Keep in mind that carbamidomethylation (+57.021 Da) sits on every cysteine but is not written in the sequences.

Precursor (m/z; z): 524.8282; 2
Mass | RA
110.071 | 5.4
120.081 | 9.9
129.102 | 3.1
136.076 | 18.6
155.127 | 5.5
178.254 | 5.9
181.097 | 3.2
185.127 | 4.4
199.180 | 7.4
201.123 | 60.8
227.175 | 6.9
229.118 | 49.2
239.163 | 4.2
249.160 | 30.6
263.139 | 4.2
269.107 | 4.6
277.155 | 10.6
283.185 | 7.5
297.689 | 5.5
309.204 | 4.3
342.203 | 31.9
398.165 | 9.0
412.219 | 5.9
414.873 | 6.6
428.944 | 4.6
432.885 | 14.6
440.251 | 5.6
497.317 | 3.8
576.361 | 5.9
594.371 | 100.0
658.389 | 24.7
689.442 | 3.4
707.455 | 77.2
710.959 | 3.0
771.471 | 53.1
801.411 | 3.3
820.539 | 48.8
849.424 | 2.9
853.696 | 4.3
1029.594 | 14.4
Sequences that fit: {"DLILPTIQK(+8)": "99%"}
Modifications: a heavy SILAC label on K9
Molecular formula: C42[13C]6H85N9[15N]2O14
Calculated monoisotopic mass: 1047.6419 Da
Precursor mass error: -0.1 ppm
Intensity explained: 67%
Cleavages seen: 6 of 8
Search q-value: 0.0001
Species: Homo sapiens
Neutral mass: 1047.642 Da
Stretches of unproven order: D1-L2, T6-I7
Fragment annotation: 594.371 y5, 707.455 y6, 201.123 a2, 229.118 b2, 820.539 y7, 342.203 b3, 249.160 y4^2, 283.185 y2, 199.180 internal-LI-CO, 227.175 internal-LI, 576.361 y5-H2O, 440.251 internal-PTIQ, 297.689 y5^2, 155.127 y1, 497.317 y4, 689.442 y6-H2O

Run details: Sample origin: Homo sapiens. Recorded for this sample: strain: Jurkat T cells with heavy-labelled Raji B cells; material: PD-1-OST affinity-purified complexes from cell lysate; extract: Strep-Tactin affinity purification. The digestion used trypsin. For these measurements the instrument was Orbitrap Fusion Lumos. Fragment peaks have been charge-reduced to 1+ wherever their charge could be determined.